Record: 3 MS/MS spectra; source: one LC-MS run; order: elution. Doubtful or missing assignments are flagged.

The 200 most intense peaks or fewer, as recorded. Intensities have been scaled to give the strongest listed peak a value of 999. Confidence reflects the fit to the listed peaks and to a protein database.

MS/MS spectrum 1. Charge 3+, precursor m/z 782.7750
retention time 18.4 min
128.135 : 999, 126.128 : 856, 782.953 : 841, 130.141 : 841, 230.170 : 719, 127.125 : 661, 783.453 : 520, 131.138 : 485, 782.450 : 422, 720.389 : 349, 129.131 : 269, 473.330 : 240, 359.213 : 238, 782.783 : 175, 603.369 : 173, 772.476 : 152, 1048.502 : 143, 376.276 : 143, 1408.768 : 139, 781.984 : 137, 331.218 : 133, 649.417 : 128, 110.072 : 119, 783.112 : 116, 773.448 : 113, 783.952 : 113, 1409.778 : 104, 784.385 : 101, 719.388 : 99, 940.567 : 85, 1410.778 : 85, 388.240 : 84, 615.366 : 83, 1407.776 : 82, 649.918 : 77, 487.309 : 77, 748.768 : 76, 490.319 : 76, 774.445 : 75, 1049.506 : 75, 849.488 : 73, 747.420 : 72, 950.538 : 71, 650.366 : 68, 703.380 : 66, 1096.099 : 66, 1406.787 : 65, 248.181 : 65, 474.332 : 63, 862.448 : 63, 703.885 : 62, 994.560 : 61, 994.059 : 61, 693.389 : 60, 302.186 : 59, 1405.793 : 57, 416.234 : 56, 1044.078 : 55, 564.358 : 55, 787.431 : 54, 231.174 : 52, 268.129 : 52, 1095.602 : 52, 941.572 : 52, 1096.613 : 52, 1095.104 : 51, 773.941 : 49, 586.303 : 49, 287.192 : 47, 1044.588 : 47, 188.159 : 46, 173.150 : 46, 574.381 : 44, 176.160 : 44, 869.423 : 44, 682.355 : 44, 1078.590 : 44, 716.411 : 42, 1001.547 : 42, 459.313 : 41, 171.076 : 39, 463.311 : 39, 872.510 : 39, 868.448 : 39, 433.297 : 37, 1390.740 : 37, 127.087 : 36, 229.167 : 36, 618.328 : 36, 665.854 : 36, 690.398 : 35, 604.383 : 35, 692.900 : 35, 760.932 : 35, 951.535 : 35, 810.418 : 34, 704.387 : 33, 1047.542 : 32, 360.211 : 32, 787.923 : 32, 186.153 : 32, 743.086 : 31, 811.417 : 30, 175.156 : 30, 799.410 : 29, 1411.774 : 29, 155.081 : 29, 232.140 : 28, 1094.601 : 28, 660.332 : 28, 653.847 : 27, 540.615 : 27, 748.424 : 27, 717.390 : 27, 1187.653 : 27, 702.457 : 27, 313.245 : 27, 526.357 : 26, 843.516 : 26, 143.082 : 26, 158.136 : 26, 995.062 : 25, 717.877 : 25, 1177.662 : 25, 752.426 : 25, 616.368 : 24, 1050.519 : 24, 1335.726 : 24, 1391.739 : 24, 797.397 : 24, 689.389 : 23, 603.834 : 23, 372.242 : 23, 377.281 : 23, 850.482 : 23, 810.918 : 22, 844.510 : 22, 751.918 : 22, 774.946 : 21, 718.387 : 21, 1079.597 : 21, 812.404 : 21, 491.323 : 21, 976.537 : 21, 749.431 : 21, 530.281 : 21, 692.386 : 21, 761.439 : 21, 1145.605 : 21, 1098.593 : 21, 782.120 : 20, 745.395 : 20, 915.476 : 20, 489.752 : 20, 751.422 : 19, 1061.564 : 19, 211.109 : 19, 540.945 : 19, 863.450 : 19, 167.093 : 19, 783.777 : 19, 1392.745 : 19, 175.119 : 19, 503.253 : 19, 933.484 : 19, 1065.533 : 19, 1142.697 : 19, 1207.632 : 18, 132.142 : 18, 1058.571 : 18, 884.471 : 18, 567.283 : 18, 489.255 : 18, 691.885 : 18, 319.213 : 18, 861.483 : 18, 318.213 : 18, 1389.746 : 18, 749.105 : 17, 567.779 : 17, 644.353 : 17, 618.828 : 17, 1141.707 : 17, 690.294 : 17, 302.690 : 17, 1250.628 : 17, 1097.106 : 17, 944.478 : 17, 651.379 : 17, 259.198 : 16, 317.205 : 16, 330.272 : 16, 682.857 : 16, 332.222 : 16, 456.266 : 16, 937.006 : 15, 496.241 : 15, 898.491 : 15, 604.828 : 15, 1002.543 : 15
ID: [+229.1629]-EPTSTTSDK[+229.1629]PAPTTPK[+229.1629] at M+1
P(correct): 0.99
Elemental formula: C94[13C]12H176N21[15N]3O34
Protein: Proteoglycan 4 (PRG4, Q92954)
Location: 740-755
Precursor neutral mass: 2345.303 Da (M+1 peak)
Order not fixed by the main ion series: T3-S4, T6-S7, P12-T13
Assigned peaks: 126.128 tag reporter; 127.125 tag reporter; 128.135 tag reporter; 129.131 tag reporter; 130.141 tag reporter; 131.138 tag reporter; 132.142 tag reporter 13C; 230.170 intact tag; 231.174 intact tag 13C; 331.218 a1; 332.222 a1 13C; 359.213 b1; 376.276 y1; 377.281 y1 13C; 456.266 b2; 473.330 y2; 474.332 y2 13C; 526.357 K[+229.1629]PA internal; 574.381 y3; 644.353 b4; 649.417 y8^2; 649.918 y8^2 13C; 703.380 b9^2; 703.885 b9^2 13C; 704.387 b9^2 13C2; 745.395 b5; 751.918 b10^2; 752.426 b10^2 13C; 772.476 y5; 782.450 p^3; 782.783 p^3 13C; 783.112 p^3 13C2; 787.431 b11^2; 843.516 y6; 933.484 b7; 937.006 b14^2; 940.567 y7; 941.572 y7 13C; 994.059 y15^2; 994.560 y15^2 13C; 995.062 y15^2 13C2; 1048.502 b8; 1049.506 b8 13C; 1050.519 b8 13C2

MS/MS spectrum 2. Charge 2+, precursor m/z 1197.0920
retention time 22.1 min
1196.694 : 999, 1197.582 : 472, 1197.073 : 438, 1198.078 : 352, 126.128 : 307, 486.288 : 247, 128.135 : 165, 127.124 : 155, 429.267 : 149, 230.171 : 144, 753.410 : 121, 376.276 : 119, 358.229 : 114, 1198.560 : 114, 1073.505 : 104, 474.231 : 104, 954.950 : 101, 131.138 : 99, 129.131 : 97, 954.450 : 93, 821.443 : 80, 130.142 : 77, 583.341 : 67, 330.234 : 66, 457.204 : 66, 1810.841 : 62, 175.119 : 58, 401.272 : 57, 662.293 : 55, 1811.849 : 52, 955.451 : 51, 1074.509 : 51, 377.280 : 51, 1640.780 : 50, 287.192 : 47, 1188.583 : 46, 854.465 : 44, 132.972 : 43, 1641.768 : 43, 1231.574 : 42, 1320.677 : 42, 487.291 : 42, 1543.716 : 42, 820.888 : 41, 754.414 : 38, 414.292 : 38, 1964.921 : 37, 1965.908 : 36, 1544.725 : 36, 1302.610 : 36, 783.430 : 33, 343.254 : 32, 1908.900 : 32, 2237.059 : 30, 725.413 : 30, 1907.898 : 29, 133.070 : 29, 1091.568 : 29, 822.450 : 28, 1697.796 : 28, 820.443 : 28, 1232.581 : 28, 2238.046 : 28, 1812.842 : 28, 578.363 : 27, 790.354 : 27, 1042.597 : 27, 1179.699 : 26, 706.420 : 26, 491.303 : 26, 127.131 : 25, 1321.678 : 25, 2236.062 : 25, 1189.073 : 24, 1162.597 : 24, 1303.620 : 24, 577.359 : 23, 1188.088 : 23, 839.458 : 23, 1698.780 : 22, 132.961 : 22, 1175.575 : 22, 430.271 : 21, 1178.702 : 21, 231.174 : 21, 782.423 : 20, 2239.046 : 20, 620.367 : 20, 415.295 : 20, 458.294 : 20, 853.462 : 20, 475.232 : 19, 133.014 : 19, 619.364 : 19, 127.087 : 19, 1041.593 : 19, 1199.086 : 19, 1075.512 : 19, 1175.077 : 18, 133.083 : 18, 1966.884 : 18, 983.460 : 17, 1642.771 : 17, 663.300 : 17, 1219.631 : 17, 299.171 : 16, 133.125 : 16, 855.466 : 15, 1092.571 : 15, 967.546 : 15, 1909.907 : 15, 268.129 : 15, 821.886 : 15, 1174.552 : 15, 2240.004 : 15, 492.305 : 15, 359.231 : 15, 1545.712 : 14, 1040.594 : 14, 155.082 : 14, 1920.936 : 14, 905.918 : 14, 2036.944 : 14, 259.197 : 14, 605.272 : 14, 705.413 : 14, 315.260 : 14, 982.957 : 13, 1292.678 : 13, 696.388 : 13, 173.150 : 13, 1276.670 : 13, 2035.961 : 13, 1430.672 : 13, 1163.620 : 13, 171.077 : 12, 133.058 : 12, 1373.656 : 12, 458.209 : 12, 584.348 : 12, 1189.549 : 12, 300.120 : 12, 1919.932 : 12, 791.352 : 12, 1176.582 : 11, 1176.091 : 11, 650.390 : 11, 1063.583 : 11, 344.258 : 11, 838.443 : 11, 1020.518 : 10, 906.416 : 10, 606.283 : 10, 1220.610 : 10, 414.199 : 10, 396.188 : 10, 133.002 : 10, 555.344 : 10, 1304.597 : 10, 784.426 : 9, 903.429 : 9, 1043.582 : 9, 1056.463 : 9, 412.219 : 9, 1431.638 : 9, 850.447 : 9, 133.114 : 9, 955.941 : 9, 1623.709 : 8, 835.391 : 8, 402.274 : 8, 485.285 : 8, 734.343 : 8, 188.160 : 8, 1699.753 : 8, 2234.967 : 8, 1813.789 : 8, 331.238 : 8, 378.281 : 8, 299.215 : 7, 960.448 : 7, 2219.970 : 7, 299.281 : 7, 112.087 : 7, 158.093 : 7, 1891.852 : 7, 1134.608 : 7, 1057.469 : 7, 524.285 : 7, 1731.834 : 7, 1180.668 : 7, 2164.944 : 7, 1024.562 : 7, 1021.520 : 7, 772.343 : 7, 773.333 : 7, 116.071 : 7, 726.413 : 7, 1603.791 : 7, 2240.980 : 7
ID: [+229.1629]-GAAGPP[+15.9949]GPP[+15.9949]GAAGTP[+15.9949]GLQGMP[+15.9949]GER
P(correct): 0.75
Precursor neutral mass: 2392.169 Da
Assigned peaks: 112.087 Imm-R-NH3; 126.128 tag reporter; 127.087 GP-CO internal; 127.124 tag reporter; 127.131 tag reporter; 128.135 tag reporter; 129.131 tag reporter; 130.142 tag reporter; 131.138 tag reporter; 155.082 GP internal; 158.093 y1-NH3; 171.077 P[+15.9949]G internal; 175.119 y1; 230.171 intact tag; 231.174 intact tag 13C; 259.197 a1; 268.129 GPP[+15.9949] internal; 287.192 b1; 299.171 GLQ internal; 300.120 P[+15.9949]GE internal; 330.234 a2; 331.238 a2 13C; 358.229 b2; 359.231 b2 13C; 401.272 a3; 402.274 a3 13C; 412.219 P[+15.9949]GLQ internal; 429.267 b3; 430.271 b3 13C; 457.204 y4-NH3; 458.209 y4-NH3 13C; 458.294 a4; 474.231 y4; 475.232 y4 13C; 486.288 b4; 487.291 b4 13C; 555.344 a5; 583.341 b5; 584.348 b5 13C; 605.272 y5; 662.293 y6; 663.300 y6 13C; 696.388 b6; 725.413 a7; 726.413 a7 13C; 753.410 b7; 754.414 b7 13C; 772.343 y7-H2O; 773.333 y7-NH3; 790.354 y7; 791.352 y7 13C; 820.888 y17^2; 903.429 y8; 905.918 y19^2; 906.416 y19^2 13C; 954.450 y20^2; 954.950 y20^2 13C; 955.451 y20^2 13C2; 982.957 y21^2; 983.460 y21^2 13C; 1073.505 y10; 1074.509 y10 13C; 1075.512 y10 13C2; 1091.568 b11; 1092.571 b11 13C; 1134.608 a12; 1162.597 b12; 1174.552 y11; 1188.088 p-H2O^2; 1188.583 p-NH3^2; 1219.631 b13; 1231.574 y12; 1232.581 y12 13C; 1292.678 a14; 1302.610 y13; 1303.620 y13 13C; 1320.677 b14; 1321.678 b14 13C; 1373.656 y14; 1430.672 y15; 1543.716 y16; 1544.725 y16 13C; 1640.780 y17; 1697.796 y18; 1810.841 y19; 1811.849 y19 13C; 1812.842 y19 13C2; 1907.898 y20; 1908.900 y20 13C; 1909.907 y20 13C2; 1964.921 y21; 1965.908 y21 13C; 2035.961 y22

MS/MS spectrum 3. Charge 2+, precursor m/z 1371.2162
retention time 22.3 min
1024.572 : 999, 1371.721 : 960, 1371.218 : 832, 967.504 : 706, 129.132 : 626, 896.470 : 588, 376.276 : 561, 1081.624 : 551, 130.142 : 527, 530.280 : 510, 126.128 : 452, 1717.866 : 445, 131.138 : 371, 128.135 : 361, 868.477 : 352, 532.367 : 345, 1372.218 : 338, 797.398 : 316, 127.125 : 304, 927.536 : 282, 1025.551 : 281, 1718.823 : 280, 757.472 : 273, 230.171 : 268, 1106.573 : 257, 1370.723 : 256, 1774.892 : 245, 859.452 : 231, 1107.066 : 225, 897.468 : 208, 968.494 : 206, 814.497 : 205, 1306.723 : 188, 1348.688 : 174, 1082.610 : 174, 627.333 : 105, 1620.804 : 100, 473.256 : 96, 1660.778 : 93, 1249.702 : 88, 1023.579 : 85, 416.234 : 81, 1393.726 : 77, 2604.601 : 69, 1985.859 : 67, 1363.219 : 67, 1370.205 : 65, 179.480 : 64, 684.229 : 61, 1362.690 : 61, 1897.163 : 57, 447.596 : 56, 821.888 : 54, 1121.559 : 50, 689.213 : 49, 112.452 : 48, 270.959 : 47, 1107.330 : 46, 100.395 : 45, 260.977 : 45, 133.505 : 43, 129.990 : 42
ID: [+229.1629]-GEGGPP[+15.9949]GVAGPP[+15.9949]GGSGPAGPP[+15.9949]GPQGVK[+229.1629]
P(correct): 0.70
Precursor neutral mass: 2740.418 Da
Assigned peaks: 126.128 tag reporter; 127.125 tag reporter; 128.135 tag reporter; 129.132 tag reporter; 130.142 tag reporter; 131.138 tag reporter; 230.171 intact tag; 376.276 y1; 416.234 b2; 473.256 b3; 530.280 b4; 532.367 y3; 627.333 b5; 757.472 y5; 797.398 b7; 814.497 y6; 859.452 y17^2; 868.477 a8; 896.470 b8; 897.468 b8 13C; 927.536 y7; 967.504 b9; 1081.624 y9; 1106.573 y23^2; 1107.066 y23^2 13C; 1121.559 b11; 1249.702 y11; 1306.723 y12; 1348.688 b14; 1362.690 p-NH3^2; 1371.218 p^2; 1371.721 p^2 13C; 1372.218 p^2 13C2; 1717.866 b19

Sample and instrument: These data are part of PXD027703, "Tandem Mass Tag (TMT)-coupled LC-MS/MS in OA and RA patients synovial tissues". Organism: Homo sapiens. Quantitative proteomics comparing synovial tissue from rheumatoid arthritis and osteoarthritis patients undergoing joint replacement. Patient samples were pooled into three groups per disease, TMT-labelled, combined into one multiplex and fractionated by high pH reversed phase; each run is one fraction of the mixed sample. Digestion of the proteins employed trypsin. Instrument used: Q Exactive. Fragmentation used: HCD.